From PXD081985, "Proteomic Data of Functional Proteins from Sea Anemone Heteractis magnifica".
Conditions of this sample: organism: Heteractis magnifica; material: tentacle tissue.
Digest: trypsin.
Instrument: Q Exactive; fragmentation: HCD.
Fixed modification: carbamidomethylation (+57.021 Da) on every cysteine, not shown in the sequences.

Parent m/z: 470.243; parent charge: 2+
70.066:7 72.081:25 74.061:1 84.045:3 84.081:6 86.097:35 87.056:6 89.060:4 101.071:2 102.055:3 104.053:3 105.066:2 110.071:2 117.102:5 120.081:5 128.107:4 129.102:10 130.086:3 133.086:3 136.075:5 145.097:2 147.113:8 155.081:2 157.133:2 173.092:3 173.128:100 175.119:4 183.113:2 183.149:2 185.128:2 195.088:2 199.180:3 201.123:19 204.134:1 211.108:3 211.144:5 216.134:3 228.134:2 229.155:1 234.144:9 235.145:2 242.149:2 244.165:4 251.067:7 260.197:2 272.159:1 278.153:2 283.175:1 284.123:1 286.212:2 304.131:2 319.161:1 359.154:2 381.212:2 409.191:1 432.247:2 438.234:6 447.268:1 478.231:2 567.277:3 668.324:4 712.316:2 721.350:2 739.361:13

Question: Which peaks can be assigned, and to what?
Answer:
ion	m/z
a2	173.128
L/I immonium	86.097
b2	201.123
y7	739.361
y1-H2O	129.102
y2	234.144
y1	147.113
y4	438.234
K-NH3 immonium	84.081
F immonium	120.081
y6	668.324
a3	244.165
y5	567.277
int. AT	173.092
y1-NH3	130.086
y4-NH3²⁺	211.108
E immonium	102.055
y2-H2O	216.134
E-H2O immonium	84.045
b2-H2O	183.113
y3	381.212
int. AT-H2O	155.081
y7-H2O	721.350
int. IA	185.128
int. ATEG	359.154
int. IA-CO	157.133
int. AT-CO	145.097
b3	272.159
T immonium	74.061

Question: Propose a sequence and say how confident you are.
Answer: {"SIATEGFSK": "99%"}

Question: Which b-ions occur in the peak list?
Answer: b2 and b3.

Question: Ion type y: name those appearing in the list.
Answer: y1, y2, y3, y4, y5, y6 and y7.

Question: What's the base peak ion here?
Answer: It is a2 at m/z 173.128: the first 2 residues (SI), charge 1+, minus CO.